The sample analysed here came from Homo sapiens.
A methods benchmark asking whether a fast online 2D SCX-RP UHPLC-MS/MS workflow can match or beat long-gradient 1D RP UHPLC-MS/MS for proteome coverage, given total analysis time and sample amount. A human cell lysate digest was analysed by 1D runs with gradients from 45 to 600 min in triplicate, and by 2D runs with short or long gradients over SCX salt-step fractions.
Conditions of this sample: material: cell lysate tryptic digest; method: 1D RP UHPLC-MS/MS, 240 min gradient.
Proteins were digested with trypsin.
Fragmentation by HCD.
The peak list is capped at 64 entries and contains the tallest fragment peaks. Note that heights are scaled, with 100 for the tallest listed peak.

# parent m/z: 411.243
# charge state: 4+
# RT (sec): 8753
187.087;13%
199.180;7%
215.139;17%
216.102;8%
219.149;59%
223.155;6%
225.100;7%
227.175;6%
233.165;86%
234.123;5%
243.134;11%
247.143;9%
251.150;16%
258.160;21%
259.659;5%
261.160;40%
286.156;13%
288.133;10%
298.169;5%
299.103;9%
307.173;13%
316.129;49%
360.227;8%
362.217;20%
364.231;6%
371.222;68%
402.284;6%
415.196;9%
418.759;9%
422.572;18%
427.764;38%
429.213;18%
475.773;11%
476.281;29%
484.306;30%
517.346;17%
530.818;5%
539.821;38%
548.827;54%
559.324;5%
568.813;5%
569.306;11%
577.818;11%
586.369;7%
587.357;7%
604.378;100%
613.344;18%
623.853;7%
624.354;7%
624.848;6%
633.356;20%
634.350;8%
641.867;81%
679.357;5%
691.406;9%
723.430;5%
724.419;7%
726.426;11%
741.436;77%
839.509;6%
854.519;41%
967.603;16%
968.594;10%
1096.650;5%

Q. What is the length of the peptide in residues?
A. 13 residues.

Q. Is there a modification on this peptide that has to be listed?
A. No.

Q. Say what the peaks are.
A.
- y4, 517.346
- y5 +S, 604.378
- y6 +H, 741.436
- y6^2+, 371.222
- y7 +L, 854.519
- y7^2+, 427.764
- y8 +I, 967.603
- y8^2+, 484.306
- y9 +E, 1096.650
- y9^2+, 548.827
- y10^2+ +W, 641.867
- y11^2+ +V, 691.406
- b2 +LF, 261.160
- b3 +V, 360.227
- y5-H2O, 586.369
- y5-NH3, 587.357
- y6-H2O, 723.430
- y6-H2O^2+, 362.217
- y7-H2O^2+, 418.759
- y9-H2O^2+, 539.821
- y10-NH3^2+, 633.356
- a2, 233.165
- IL-CO internal, 199.180
- TI internal, 215.139
- FV-CO internal, 219.149
- LH-CO internal, 223.155
- HS internal, 225.100
- IL internal, 227.175
- EI internal, 243.134
- FV internal, 247.143
- LH internal, 251.150
- VW-CO internal, 258.160
- VW internal, 286.156
- WE-CO internal, 288.133
- WE internal, 316.129
- ILH internal, 364.231
- VWE internal, 415.196
- WEI internal, 429.213

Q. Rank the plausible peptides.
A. LFVWEILHSTIRK
Confidence: 99%
Alternative assignments: nothing close

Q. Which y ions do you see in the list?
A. y4, y5, y6, y7, y8, y9, y10 and y11.

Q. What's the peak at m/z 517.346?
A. Peak at m/z 517.346, assigned y4: the last 4 residues (TIRK), charge 1+.

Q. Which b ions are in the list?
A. b2 and b3.

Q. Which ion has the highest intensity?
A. The signal at m/z 604.378 is annotated y5: the last 5 residues (STIRK), charge 1+.